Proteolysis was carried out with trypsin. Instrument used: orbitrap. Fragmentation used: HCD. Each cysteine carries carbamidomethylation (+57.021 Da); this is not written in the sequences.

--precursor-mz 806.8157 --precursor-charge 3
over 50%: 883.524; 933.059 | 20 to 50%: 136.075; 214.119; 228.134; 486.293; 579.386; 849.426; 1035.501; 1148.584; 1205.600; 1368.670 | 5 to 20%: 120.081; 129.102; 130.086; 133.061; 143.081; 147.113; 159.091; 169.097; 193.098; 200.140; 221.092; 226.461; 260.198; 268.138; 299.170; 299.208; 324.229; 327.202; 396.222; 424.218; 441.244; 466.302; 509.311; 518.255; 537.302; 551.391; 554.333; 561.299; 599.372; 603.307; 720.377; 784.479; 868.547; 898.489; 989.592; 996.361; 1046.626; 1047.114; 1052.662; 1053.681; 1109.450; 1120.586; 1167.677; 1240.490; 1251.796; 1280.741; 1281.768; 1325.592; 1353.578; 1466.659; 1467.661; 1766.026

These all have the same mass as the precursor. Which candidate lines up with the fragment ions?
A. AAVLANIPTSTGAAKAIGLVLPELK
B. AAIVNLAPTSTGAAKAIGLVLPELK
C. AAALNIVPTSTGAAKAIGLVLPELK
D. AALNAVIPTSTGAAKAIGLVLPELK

Select C (AAALNIVPTSTGAAKAIGLVLPELK). How many b and y ions does each candidate match? 11 for A, 11 for B, 18 for C and 13 for D.

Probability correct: 0.99
Ions assigned: 129.102 = y1-H2O, 130.086 = y1-NH3, 143.081 = b2, 147.113 = y1, 200.140 = internal-AK, 214.119 = b3, 228.134 = internal-LN, 260.198 = y2, 299.170 = internal-ALN, 299.208 = a4, 327.202 = b4, 424.218 = b5-NH3, 441.244 = b5, 486.293 = y4, 537.302 = b6-NH3, 554.333 = b6, 599.372 = y5, 784.479 = y16++, 868.547 = y8, 883.524 = y18++, 933.059 = y19++, 989.592 = y20++, 1046.626 = y21++, 1052.662 = y10, 1251.796 = y12, 1766.026 = y18